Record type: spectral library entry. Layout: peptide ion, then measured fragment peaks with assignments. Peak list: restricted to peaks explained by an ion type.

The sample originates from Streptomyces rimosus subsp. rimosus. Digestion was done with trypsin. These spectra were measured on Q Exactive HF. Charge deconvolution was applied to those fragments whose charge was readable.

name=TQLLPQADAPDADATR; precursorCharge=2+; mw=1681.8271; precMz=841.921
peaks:
175.120 : 6 y1
187.071 : 2 internal AD
226.119 : 6 internal PQ
230.114 : 49 b2
297.156 : 3 internal PQA
325.188 : 2 b3-H2O
343.199 : 46 b3
347.205 : 7 y3
412.182 : 3 internal PQAD
456.283 : 3 b4
533.269 : 8 y5
670.830 : 2 y13^2
745.349 : 11 y7
816.386 : 22 y8
931.415 : 7 y9
1002.454 : 9 y10
1130.501 : 3 y11
1209.562 : 2 y12-H2O
1227.563 : 100 y12
1340.654 : 6 y13
1453.730 : 2 y14
$$$$
Probability: 99%

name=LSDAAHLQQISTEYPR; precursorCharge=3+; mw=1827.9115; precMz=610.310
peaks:
136.076 : 24 Imm-Y
173.129 : 26 a2
175.119 : 100 y1
183.114 : 15 b2-H2O
201.124 : 23 b2
255.146 : 17 y2-NH3
272.173 : 17 y2
435.237 : 19 y3
665.324 : 20 y5
752.359 : 67 y6
836.428 : 18 b8
865.446 : 34 y7
964.487 : 22 b9
1121.565 : 27 y9
1234.644 : 22 y10
1715.838 : 25 y15
$$$$
Probability: 99%

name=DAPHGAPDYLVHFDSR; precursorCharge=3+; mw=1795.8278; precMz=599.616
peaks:
136.076 : 24 Imm-Y
175.120 : 44 y1
262.152 : 73 y2
363.180 : 9 internal APHG
377.182 : 8 y3
524.248 : 27 y4
549.244 : 20 b6
661.308 : 100 y5
760.374 : 27 y6
924.387 : 18 b9
1036.529 : 9 y8
1248.607 : 20 y10
1376.670 : 8 y12
1513.728 : 16 y13
$$$$
Probability: 99%